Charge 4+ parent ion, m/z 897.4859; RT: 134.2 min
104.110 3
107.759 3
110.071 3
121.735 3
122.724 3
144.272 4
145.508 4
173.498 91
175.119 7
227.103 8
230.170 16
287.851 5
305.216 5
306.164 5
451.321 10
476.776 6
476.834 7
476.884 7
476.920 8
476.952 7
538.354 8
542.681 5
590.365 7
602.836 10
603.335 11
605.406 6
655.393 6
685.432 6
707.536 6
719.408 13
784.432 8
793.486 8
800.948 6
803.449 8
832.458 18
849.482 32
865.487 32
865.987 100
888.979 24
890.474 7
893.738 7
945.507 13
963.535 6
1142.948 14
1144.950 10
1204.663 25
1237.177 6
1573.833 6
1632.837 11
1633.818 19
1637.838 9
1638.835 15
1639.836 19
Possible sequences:
#1 [TMTpro]-EALEK[TMTpro]EEPEPEPPTVVPQADEGRK[TMTpro], 0.90
Modified residues: a TMTpro tag on the N-terminus, a TMTpro tag on K5 and a TMTpro tag on K24
Error: -5.7 ppm
Explained intensity: 23%
Backbone bonds with an ion: 8 of 23
Source protein: Nonsense-mediated mRNA decay factor SMG5 (Smg5, Q6ZPY2)
Species: Mus musculus
Precursor neutral mass: 3585.914 Da
Stretches of unproven order: E1-K5, P8-E9, P10-E11, P13-V16, P17-D20, E21-R23
Ions assigned: 305.216 tag ion | 451.321 y1 | 590.365 b5 2+ | 602.836 y8 2+ | 603.335 y8 2+ isotope | 719.408 b7 2+ | 793.486 y4 | 800.948 y12 2+ | 832.458 b9 2+ | 849.482 y13 2+ | 945.507 b11 2+ | 1204.663 y8

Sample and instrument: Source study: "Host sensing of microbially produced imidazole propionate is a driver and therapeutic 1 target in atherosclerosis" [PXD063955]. Taxon: Mus musculus. Proteins were cut into peptides with trypsin. Fragmentation was carried out by HCD, with Orbitrap Fusion as the instrument.